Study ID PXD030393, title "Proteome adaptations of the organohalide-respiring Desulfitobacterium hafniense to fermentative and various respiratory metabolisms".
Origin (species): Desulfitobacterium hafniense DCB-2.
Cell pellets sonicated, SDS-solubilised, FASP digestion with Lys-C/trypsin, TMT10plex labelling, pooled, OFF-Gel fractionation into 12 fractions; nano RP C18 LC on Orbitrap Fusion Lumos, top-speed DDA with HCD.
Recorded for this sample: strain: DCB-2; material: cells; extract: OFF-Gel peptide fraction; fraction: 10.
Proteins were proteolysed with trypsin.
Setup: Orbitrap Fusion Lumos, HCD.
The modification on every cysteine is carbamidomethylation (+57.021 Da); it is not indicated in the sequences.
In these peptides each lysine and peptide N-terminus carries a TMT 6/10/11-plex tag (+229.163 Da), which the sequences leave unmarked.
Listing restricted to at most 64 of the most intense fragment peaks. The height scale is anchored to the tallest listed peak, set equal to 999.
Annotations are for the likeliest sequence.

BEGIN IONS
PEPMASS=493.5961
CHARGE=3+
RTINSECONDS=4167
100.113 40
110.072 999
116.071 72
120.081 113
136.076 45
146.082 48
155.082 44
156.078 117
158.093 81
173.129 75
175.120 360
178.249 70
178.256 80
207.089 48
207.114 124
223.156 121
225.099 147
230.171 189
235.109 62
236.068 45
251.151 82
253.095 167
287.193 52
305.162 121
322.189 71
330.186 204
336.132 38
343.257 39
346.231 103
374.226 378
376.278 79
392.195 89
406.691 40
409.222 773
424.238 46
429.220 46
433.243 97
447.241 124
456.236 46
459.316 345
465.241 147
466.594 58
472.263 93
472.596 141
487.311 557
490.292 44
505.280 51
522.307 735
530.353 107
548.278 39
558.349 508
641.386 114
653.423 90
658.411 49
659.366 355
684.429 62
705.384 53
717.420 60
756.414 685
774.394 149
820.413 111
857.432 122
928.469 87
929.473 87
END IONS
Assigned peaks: 110.072 = H immonium; 120.081 = F immonium; 158.093 = y1-NH3+; 175.120 = y1+; 207.114 = SF-CO internal; 223.156 = HI-CO internal; 225.099 = DH-CO internal; 230.171 = tag ion; 235.109 = SF internal; 251.151 = HI internal; 253.095 = DH internal; 287.193 = b1+; 305.162 = y2-NH3+; 322.189 = y2+; 330.186 = y5++; 346.231 = a2+; 374.226 = b2+; 392.195 = y3-NH3+; 409.222 = y3+; 459.316 = a3+; 472.263 = precursor-CH4SO+++; 472.596 = precursor-CH4SO+++ isotope; 487.311 = b3+; 505.280 = y4-NH3+; 522.307 = y4+; 530.353 = a4+; 558.349 = b4+; 641.386 = b5-CH4SO+; 659.366 = y5+; 705.384 = b5+; 756.414 = b6-CH4SO+; 774.394 = y6+; 820.413 = b6+; 857.432 = y7-CH4SO+; 928.469 = y8-CH4SO+; 929.473 = y8-CH4SO+ isotope
Plausible peptides:
1. GSIAM[Oxidation]DHISFR (99%)
Calculated mass: 1477.7550 Da
Mass error: +7.7 ppm
Bond coverage: 10 of 10